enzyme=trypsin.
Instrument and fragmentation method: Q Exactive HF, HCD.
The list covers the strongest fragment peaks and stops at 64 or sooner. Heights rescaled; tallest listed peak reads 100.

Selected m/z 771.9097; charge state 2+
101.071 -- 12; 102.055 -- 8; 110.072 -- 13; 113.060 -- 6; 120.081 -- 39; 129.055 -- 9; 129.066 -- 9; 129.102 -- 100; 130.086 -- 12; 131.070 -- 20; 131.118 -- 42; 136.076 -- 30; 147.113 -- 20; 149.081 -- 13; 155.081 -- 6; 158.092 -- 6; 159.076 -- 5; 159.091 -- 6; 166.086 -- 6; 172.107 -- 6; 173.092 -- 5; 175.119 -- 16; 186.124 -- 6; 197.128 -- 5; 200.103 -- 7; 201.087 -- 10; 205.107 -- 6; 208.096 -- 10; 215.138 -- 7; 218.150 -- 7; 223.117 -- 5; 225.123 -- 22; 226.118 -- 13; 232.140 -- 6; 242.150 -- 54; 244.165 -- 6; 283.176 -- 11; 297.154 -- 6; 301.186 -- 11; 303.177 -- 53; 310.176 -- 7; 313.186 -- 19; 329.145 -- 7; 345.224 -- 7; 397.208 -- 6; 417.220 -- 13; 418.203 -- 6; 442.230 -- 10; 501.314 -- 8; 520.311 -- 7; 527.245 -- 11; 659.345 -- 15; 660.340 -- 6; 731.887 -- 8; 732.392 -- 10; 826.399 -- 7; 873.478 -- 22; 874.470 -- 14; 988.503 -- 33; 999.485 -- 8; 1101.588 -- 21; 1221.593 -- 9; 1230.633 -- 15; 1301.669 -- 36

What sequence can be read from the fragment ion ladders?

From precursor m/z 771.9097 and charge 2+, the neutral mass comes to 1541.805 Da.

In the y series, reading runs from the C-terminus and begins at water plus a proton (19.018):
y1 175.119: +156.101 = R
y2 303.177: +128.058 = Q
y3 417.220: +114.043 = N
y 659.345: +242.125 = tentatively E + L/I, or K + N, order unknown
y 873.478: +214.133 = tentatively L/I + T, order unknown
y 988.503: +115.025 = D
y 1101.588: +113.085 = L/I
y 1230.633: +129.045 = E
y 1301.669: +71.036 = A
From the last y ion to the intact peptide (MH+): 241.14 = tentatively L/I + Q, order unknown

From the N-terminus, the b series, with one proton (1.007) as its origin:
b2 242.150: +241.143 = tentatively L/I + Q, order unknown
b3 313.186: +71.036 = A
b4 442.230: +129.044 = E

Partial sequence: {241.143}AELD{214.133}{242.125}NQR. Each L may be isoleucine.

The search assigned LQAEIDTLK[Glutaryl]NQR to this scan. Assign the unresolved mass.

241.143 = LQ (calculated 241.143)
214.133 = TL (calculated 214.132)
242.125 = K[Glutaryl] (calculated 242.127)
Its calculated mass is 1541.805 Da, and the precursor gives 1541.805.

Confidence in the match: 0.90
Peak labels: 175.119 = y1 +R; 303.177 = y2 +Q; 417.220 = y3 +N; 659.345 = y4 +K[Glutaryl]; 873.478 = y6 +TL; 988.503 = y7 +D; 1101.588 = y8 +I; 1230.633 = y9 +E; 1301.669 = y10 +A; 242.150 = b2 +LQ; 313.186 = b3 +A; 442.230 = b4 +E; 158.092 = y1-NH3; 225.123 = b2-NH3; 329.145 = internal-QAE; 101.071 = Imm-Q; 102.055 = Imm-E